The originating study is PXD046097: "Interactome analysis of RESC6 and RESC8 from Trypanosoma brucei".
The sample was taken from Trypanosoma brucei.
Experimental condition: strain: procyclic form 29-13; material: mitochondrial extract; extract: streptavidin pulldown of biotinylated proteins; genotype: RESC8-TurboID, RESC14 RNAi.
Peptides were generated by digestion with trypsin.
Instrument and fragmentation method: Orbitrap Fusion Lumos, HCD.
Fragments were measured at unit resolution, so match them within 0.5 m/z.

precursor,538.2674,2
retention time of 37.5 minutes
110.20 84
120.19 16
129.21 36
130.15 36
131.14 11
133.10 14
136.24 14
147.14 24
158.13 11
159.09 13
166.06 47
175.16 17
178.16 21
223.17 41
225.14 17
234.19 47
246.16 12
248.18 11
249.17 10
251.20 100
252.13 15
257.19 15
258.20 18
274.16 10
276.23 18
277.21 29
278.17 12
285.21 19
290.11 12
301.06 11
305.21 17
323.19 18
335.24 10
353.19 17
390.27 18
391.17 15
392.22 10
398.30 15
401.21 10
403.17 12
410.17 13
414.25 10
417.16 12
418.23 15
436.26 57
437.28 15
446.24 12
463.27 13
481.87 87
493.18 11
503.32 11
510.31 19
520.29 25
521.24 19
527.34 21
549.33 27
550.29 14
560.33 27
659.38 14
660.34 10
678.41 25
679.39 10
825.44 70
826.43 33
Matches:
#1 LHFEIC[Carbamidomethyl]EK (almost certain, 99%)
PTMs: carbamidomethylation on C6
Formula: C48H74N12O14S
Calculated mass: 1074.5168 Da
Precursor error: +3.2 ppm
Intensity explained: 49%
From protein: CS domain-containing protein (Tb11.01.3290, Q383D2)
Location: 240-247
Observed mass: 1074.520 Da
Residues the ladder does not order: none
Identified fragments: y1 147.14, y2 276.23, y3 436.26, y4 549.33, y5 678.41, y6 825.44, y7++ 481.87, b2 251.20, b3 398.30, b4 527.34, y1-H2O 129.21, y2-H2O 258.20, y3-H2O 418.23, a2 223.17, immonium H 110.20, immonium F 120.19, y3 13C 437.28, y5 13C 679.39, y6 13C 826.43